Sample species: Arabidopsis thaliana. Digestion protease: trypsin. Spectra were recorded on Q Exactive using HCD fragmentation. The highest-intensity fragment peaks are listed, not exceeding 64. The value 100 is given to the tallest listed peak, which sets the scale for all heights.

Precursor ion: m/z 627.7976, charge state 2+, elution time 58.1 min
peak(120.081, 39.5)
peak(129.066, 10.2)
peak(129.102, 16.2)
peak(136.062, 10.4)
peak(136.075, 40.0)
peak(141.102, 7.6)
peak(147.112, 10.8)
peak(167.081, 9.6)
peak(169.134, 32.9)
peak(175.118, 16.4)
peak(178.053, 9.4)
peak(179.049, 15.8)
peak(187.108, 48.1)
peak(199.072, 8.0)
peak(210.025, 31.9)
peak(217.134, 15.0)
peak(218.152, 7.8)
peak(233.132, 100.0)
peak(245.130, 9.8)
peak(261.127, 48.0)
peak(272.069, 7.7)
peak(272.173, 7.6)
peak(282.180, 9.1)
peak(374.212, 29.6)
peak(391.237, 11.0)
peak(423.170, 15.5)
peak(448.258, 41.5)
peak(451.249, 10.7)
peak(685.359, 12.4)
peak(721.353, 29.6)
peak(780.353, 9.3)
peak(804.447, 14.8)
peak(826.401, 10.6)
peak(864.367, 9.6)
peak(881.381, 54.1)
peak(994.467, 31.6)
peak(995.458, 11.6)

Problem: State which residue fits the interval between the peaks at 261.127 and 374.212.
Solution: Measured gap 113.085 versus residue mass 113.084: a match to leucine or isoleucine (L/I).

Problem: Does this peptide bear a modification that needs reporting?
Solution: Yes, report oxidation on M1 and carbamidomethylation on C4.

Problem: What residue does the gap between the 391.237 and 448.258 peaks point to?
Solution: Delta = 57.021; match: glycine (G) (residue mass 57.021).

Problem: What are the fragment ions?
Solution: {"147.112": "y1", "391.237": "y3", "448.258": "y4", "721.353": "y7", "881.381": "y8", "994.467": "y9", "261.127": "b2", "374.212": "b3", "864.367": "b8", "129.102": "y1-H2O", "233.132": "a2", "217.134": "int. PF-CO", "245.130": "int. PF", "120.081": "Imm-F"}

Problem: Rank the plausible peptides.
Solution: M[+15.9949]LIC[+57.0215]GSEGPFK
How sure: high, 99%

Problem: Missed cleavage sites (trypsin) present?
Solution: Zero.

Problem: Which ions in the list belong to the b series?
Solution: b2, b3 and b8.

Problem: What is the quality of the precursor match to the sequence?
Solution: Theoretical m/z 627.7965; mass error +1.8 ppm.